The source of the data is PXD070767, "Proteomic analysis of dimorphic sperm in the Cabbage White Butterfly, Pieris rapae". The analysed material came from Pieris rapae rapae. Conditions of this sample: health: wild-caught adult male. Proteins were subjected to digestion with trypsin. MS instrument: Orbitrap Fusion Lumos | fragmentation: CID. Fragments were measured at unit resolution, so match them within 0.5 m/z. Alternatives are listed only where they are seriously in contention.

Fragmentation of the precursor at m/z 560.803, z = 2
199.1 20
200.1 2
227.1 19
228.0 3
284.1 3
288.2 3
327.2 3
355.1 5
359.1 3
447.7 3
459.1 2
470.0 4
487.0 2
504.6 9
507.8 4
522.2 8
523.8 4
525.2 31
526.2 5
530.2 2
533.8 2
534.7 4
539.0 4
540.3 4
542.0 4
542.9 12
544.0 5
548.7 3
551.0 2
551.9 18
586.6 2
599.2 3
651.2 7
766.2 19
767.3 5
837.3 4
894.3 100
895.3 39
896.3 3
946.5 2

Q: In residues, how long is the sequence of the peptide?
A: 10 residues long.

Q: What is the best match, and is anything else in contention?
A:
1. LIGADEYALR (99%)

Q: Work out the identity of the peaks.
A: y8 at 894.3; y8 isotope at 895.3; a2 at 199.1; y6 at 766.2; b2 at 227.1; prec-H2O(2+) at 551.9; y9(2+) at 504.6; y4 at 522.2; y5 at 651.2; b4 at 355.1; y6 isotope at 767.3; b5 at 470.0; y7 at 837.3; a4 at 327.2; y8(2+) at 447.7; y3 at 359.1; y2 at 288.2; b6 at 599.2; b3 at 284.1; b9 at 946.5